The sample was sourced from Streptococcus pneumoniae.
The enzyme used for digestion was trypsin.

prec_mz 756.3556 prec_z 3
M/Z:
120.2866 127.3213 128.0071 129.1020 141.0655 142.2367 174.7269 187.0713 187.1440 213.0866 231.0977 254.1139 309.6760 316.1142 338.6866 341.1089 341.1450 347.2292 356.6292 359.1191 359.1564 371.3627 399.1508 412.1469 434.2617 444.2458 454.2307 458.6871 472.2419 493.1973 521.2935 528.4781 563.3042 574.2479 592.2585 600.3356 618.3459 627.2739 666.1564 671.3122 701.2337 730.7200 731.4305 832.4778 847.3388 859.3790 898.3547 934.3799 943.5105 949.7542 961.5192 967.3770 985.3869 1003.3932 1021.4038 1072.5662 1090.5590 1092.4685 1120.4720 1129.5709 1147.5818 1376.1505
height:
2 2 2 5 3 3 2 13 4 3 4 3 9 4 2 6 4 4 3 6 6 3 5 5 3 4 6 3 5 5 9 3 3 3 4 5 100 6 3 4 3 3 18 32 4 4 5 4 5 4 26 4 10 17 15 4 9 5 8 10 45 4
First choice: ENDAKSSDSSVGEETLPSSSLK (0.99)
Molecular formula: C91H151N25O42; Error: +0.1 ppm; Bonds covered: 13 of 21; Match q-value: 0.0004; Neutral mass: 2266.045 Da
Fragment assignments: 129.10 -> y1-H2O | 187.07 -> internal DA | 213.09 -> internal ET-H2O | 231.10 -> internal ET | 309.68 -> y6 2+ | 316.11 -> internal GEE | 341.11 -> b3-H2O | 347.23 -> y3 | 359.12 -> b3 | 359.16 -> internal PSSS | 412.15 -> b4-H2O | 434.26 -> y4 | 458.69 -> b9-H2O 2+ | 472.24 -> internal PSSSL | 521.29 -> y5 | 600.34 -> y6-H2O | 618.35 -> y6 | 627.27 -> b6-H2O | 731.43 -> y7 | 832.48 -> y8 | 847.34 -> b8 | 934.38 -> b9 | 943.51 -> y9-H2O | 961.52 -> y9 | 1003.39 -> b10-H2O | 1021.40 -> b10 | 1090.56 -> y10 | 1120.47 -> b11 | 1129.57 -> y11-H2O | 1147.58 -> y11